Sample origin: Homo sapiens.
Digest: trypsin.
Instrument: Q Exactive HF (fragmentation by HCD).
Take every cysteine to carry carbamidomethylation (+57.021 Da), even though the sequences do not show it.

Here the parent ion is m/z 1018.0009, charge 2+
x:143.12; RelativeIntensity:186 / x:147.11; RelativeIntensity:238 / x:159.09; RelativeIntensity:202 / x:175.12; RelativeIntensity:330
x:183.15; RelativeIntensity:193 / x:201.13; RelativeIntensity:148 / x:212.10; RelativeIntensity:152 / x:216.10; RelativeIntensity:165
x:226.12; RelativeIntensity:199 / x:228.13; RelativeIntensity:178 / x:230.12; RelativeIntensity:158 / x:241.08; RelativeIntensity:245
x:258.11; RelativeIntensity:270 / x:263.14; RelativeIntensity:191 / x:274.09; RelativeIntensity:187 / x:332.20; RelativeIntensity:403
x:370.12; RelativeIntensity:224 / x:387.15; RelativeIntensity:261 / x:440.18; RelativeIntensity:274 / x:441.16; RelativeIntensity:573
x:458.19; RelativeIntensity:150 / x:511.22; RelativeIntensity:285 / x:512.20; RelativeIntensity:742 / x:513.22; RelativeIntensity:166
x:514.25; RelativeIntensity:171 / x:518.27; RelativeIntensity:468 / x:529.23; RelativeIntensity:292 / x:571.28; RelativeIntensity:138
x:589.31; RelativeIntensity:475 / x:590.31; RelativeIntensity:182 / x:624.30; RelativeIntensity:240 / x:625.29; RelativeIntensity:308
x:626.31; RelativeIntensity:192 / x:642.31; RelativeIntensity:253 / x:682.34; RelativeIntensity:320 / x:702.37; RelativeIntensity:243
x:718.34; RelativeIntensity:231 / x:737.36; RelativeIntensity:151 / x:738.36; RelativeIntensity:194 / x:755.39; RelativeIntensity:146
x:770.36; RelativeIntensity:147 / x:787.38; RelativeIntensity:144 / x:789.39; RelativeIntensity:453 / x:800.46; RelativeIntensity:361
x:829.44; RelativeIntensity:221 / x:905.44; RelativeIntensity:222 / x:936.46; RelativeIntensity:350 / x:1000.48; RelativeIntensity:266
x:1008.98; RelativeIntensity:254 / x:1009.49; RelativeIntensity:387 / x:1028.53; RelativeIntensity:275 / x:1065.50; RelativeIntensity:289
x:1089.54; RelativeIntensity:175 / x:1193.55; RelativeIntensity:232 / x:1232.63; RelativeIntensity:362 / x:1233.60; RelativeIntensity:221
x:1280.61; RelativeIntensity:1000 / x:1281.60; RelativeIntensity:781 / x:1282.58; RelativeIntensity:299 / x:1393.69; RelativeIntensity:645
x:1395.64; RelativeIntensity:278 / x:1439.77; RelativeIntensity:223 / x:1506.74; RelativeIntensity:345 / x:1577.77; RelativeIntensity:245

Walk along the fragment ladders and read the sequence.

Precursor m/z 1018.0009 at 2+ works out to 2033.987 Da neutral mass.

With water plus a proton (19.018) as the starting point, the y ladder from the C-terminus reads:
y1 147.11: +128.09 = K
y3 332.20: +185.09 = possibly A + N, or G + Q
y4 518.27: +186.07 = W
y5 589.31: +71.04 = A
y6 718.34: +129.03 = E
y7 789.39: +71.05 = A
y8 936.46: +147.07 = F
y9 1065.50: +129.04 = E
y10 1193.55: +128.05 = Q
y? 1506.74: +313.19 = a gap, not read here
y? 1577.77: +71.03 = A
Intact peptide (MH+) less the final y ion: 457.22 = a gap, not read here

b series, reading in from the N-terminus, initial value a proton (1.007):
b2 258.11: +257.10 = possibly A + W, or C(+57.02) + P, or E + Q
b3 387.15: +129.04 = E
b4 458.19: +71.04 = A
b5 529.23: +71.04 = A
b6 642.31: +113.08 = L/I
b7 755.39: +113.08 = L/I

b 755.39 plus y 1193.55 differs from the neutral mass plus two protons by 87.06 = S

Combined: <gap 257.10>EAALLSQEFAEAW<gap 185.09>K. These steps give only the mass of each gap. L stands for leucine or isoleucine, which have the same mass.

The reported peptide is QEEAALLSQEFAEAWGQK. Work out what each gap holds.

257.10: QE, 257.101 by calculation
185.09: GQ, 185.080 by calculation
The whole peptide comes to 2033.969 Da, against 2033.987 measured.

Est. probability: 99%
Peak annotations:
ion	m/z
y1	147.11
imm W	159.09
internal-LS	201.13
internal-SQ	216.10
a2	230.12
b2-NH3	241.08
b2	258.11
y3	332.20
b3-NH3	370.12
b3	387.15
b4-H2O	440.18
b4-NH3	441.16
b4	458.19
b5-H2O	511.22
b5-NH3	512.20
y4	518.27
b5	529.23
y5	589.31
b6-H2O	624.30
b6-NH3	625.29
b6	642.31
y6	718.34
b7-NH3	738.36
b7	755.39
y7	789.39
y8	936.46
p-H2O++	1008.98
p-NH3++	1009.49
y9	1065.50
y10	1193.55
y11	1280.61
y12	1393.69
y13	1506.74
y14	1577.77